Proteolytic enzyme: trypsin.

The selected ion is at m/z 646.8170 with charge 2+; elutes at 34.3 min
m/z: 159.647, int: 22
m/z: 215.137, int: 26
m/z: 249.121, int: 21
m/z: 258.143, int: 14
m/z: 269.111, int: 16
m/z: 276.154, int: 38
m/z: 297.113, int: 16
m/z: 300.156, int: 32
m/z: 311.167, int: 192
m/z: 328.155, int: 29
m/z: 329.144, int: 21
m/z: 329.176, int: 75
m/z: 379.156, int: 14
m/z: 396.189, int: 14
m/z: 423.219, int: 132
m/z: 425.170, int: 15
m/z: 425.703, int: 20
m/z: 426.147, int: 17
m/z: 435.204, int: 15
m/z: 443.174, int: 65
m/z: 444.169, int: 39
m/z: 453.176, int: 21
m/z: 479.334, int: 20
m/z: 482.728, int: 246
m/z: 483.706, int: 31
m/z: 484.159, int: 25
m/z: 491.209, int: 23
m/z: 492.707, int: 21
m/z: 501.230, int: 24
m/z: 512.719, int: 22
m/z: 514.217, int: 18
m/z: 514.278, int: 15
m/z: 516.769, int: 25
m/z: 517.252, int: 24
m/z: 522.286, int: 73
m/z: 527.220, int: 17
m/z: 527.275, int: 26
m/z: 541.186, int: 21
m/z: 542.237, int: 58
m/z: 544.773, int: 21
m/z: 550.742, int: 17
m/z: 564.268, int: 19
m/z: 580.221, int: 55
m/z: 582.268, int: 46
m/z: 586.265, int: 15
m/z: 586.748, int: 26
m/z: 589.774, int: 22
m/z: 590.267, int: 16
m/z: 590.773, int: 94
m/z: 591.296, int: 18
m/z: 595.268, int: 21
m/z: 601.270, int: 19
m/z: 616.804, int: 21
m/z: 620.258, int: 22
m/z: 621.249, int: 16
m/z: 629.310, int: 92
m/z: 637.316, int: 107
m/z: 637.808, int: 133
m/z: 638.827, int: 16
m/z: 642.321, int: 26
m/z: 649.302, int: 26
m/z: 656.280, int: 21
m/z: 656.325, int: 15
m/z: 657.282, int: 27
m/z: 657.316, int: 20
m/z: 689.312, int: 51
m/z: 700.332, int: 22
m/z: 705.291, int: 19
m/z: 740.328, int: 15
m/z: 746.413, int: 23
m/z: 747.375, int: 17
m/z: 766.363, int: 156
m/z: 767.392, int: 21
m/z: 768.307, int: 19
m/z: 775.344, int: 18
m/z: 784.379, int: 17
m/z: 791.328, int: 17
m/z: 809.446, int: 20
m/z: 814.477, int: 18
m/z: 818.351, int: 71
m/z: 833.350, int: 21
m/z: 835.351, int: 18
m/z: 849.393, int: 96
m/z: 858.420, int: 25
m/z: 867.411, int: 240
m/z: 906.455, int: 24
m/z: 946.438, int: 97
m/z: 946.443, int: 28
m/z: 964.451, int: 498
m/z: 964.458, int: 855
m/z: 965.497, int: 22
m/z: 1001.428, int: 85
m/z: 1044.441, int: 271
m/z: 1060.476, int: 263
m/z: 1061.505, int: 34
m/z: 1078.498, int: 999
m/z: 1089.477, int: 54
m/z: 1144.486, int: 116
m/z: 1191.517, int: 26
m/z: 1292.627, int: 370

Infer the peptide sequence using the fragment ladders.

The neutral mass calculated from the precursor m/z 646.8170 and charge 2+ is 1291.619 Da.

Stepping through the y ions from the C-terminus, beginning from water plus a proton (19.018):
y2 276.154: +257.136 = tentatively A + W, or E + K, or R + T, order unknown
y3 423.219: +147.065 = F
y4 522.286: +99.067 = V
y5 637.316: +115.030 = D
y6 766.363: +129.047 = E
y7 867.411: +101.048 = T
y8 964.458: +97.047 = P
y9 1078.498: +114.040 = N
What is left from the last y ion to MH+: 214.13 = tentatively L/I + T, order unknown

Take a proton (1.007) as the start and read the b series from the N-terminus:
b2 215.137: +214.130 = tentatively L/I + T, order unknown
b3 329.176: +114.039 = N
b5 527.275: +198.099 = tentatively P + T, order unknown
b6 656.325: +129.050 = E

Reading, N- to C-terminus: <214.130>NPTEDVF<257.136> (unresolved stretches are given as masses).

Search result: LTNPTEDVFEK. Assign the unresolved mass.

LT accounts for the 214.130 gap (calc. 214.132).
EK accounts for the 257.136 gap (calc. 257.138).
The whole peptide comes to 1291.630 Da, against 1291.619 measured.

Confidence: almost certain, 99%
Peak annotations: 276.15 = y2, 423.22 = y3, 522.29 = y4, 637.32 = y5, 766.36 = y6, 867.41 = y7, 964.46 = y8, 482.73 = y8^2, 1078.50 = y9, 590.27 = y10^2, 215.14 = b2, 329.18 = b3, 527.28 = b5, 656.33 = b6, 258.14 = y2-H2O, 849.39 = y7-H2O, 425.70 = y7-NH3^2, 946.44 = y8-H2O, 1060.48 = y9-H2O, 311.17 = b3-H2O, 637.81 = prec-H2O^2, 1292.63 = prec, 443.17 = int PTED, 491.21 = int EDVF, 689.31 = int PTEDVF